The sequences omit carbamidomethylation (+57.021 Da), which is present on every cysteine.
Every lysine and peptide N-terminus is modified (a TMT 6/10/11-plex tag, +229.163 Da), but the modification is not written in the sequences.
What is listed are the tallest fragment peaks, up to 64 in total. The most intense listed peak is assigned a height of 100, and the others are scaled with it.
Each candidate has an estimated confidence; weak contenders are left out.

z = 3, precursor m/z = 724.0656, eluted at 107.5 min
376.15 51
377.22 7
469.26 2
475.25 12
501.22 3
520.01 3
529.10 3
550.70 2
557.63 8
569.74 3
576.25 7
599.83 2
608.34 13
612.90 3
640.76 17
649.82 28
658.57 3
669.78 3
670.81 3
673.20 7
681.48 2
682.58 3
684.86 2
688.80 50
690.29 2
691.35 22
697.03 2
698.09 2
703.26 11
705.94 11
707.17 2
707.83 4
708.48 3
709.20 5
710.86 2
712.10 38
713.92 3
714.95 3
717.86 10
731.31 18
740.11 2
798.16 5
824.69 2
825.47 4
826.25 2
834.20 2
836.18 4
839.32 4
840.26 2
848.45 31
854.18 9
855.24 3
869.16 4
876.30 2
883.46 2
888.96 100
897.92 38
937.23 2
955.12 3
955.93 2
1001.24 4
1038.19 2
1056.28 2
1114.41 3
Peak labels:
y1: 376.15
y1+i: 377.22
y2: 475.25
b8(2+): 501.22
b9(2+): 557.63
y3: 576.25
b10(2+): 608.34
b11-H2O(2+): 649.82
y4: 691.35
p-H2O(3+): 717.86
b12-H2O(2+): 731.31
b14(2+): 848.45
y5: 854.18
y5+i: 855.24
b15-H2O(2+): 888.96
b15(2+): 897.92
b9: 1114.41
Proposed sequence: AALVNMGDLTTYDTVK (0.99)
Modified residues: only the fixed ones
Chemical formula: C90[13C]8H162N20[15N]2O30S
Monoisotopic mass: 2169.1757 Da
Precursor error: -0.3 ppm
Explained intensity: 60%
Cleavages seen: 8 of 15
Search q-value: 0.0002
From protein: Mitochondrial uncoupling protein 4 (Slc25a27, Q9D6D0)
Position in protein: 199-214
Organism: Mus musculus
Observed mass: 2169.175 Da

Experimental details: Sample origin: Mus musculus. Digestion was done with trypsin. Ion dissociation was performed by CID. Fragment tolerance: 0.5 m/z.